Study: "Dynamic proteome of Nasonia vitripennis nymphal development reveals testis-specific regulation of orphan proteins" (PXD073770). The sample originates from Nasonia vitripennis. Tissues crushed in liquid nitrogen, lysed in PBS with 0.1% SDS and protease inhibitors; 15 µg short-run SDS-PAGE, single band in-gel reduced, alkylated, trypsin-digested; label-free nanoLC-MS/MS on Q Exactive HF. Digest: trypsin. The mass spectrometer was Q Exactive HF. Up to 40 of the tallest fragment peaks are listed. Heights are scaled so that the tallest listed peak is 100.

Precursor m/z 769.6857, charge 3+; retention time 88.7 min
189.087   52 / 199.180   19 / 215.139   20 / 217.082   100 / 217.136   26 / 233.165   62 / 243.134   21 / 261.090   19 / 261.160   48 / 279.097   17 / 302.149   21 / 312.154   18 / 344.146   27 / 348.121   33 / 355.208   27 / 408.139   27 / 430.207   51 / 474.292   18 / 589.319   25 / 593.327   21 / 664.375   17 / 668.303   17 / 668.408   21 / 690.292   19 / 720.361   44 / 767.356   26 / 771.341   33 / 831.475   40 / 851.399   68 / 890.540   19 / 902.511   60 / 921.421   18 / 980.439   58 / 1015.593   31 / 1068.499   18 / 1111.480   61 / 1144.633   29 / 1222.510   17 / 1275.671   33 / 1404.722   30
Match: FLYDEVPGFQMEMMDDLVK
Reliability: 0.99
Mods: none | Molecular formula: C104H155N21O32S3 | Theoretical neutral mass: 2306.0309 Da | Precursor mass error: +1.9 ppm | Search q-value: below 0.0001 | Protein: Eukaryotic translation initiation factor 3 subunit E (A0A7M7G5Q9) | Location: 117-135 | Order not shown by the fragments: F1-L2, Y3-E5, P7-G8, D16-K19
Interpreted peaks:
m/z 474.292: y4+
m/z 589.319: y5+
m/z 720.361: y6+
m/z 851.399: y7+
m/z 980.439: y8+
m/z 1111.480: y9+
m/z 261.160: b2+
m/z 668.303: b5+
m/z 767.356: b6+
m/z 921.421: b8+
m/z 1068.499: b9+
m/z 1222.510: y10-NH3+
m/z 233.165: a2+
m/z 302.149: int PGF
m/z 344.146: int DEV
m/z 408.139: int YDE
m/z 430.207: int PGFQ
m/z 690.292: int PGFQME